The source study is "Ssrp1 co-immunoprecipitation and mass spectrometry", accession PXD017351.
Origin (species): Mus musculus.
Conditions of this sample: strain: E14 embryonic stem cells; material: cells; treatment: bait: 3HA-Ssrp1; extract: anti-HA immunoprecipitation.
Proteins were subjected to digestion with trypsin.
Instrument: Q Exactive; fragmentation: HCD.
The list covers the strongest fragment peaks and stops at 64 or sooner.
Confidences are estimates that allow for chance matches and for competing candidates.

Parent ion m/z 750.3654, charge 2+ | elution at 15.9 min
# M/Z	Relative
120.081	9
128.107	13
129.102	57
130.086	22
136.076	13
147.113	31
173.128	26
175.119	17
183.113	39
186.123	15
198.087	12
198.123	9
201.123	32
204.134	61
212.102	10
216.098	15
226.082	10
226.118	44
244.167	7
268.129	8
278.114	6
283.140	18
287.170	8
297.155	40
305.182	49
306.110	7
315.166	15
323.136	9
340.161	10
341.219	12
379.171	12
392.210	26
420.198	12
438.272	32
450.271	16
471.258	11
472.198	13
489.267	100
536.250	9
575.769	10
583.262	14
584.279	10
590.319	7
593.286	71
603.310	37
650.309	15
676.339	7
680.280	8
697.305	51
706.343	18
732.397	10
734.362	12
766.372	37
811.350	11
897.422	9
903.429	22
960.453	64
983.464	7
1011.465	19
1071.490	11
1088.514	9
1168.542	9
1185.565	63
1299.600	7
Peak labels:
147.11  y1
204.13  y2
305.18  y3
392.21  y4
489.27  y5
603.31  y6
766.37  y7
903.43  y8
960.45  y9
1088.51  y10
1185.57  y11
593.29  y11^2
1299.60  y12
650.31  y12^2
201.12  b2
315.17  b3
734.36  b7
897.42  b8
1011.47  b9
129.10  y1-H2O
130.09  y1-NH3
186.12  y2-H2O
471.26  y5-H2O
1071.49  y10-NH3
536.25  y10-NH3^2
1168.54  y11-NH3
584.28  y11-H2O^2
183.11  b2-H2O
297.16  b3-H2O
173.13  a2
287.17  a3
983.46  a9
198.09  int TN-H2O
198.12  int PQ-CO
212.10  int NP
216.10  int TN
226.12  int PQ
278.11  int YN
283.14  int PQG
340.16  int NPQ
420.20  int PQGH
472.20  int GHYN
583.26  int PQGHY
697.31  int PQGHYN
136.08  immonium Y
Top hit: VTNPQGHYNPSTGK (firm, 99%)
Modified residues: none | Elemental formula: C64H98N20O22 | Monoisotopic mass: 1498.7165 Da | Intensity explained: 84% | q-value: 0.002 | Neutral mass: 1498.716 Da | Cleavage: one end was not made by the enzyme | Order not shown by the fragments: V1-T2